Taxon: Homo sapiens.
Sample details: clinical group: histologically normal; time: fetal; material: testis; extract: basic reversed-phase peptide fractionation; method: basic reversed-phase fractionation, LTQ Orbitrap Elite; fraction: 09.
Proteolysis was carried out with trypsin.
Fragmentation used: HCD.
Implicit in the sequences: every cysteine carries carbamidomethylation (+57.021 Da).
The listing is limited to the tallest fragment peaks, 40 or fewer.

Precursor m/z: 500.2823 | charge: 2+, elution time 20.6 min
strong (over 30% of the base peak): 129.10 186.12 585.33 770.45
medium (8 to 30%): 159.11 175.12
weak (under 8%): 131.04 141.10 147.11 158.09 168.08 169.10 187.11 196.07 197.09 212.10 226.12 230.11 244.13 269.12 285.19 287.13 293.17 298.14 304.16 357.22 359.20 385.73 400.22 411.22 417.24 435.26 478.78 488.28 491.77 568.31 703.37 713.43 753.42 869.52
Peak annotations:
175.12 y1 +R
304.16 y2 +E
417.24 y3 +L
488.28 y4 +A
585.33 y5 +P
293.17 y5 2+
713.43 y6 +K
357.22 y6 2+
770.45 y7 +G
385.73 y7 2+
869.52 y8 +V
435.26 y8 2+
131.04 b1 +[+43.0058]-S
230.11 b2 +V
287.13 b3 +G
158.09 y1-NH3
400.22 y3-NH3
568.31 y5-NH3
753.42 y7-NH3
212.10 b2-H2O
269.12 b3-H2O
491.77 p-NH3 2+
141.10 PA-CO internal
169.10 PA internal
186.12 GK internal
285.19 VGK internal
411.22 PALE internal
Ranked matches:
1. [+43.0058]-SVGKPALER (0.99)
Modifications: carbamylation on the N-terminus | Mass error: -0.8 ppm | Explained intensity: 80% | Bonds covered: 8 of 8 | Protein: Dipeptidyl peptidase 3 (DPP3, Q9NY33) | Position in protein: 612-620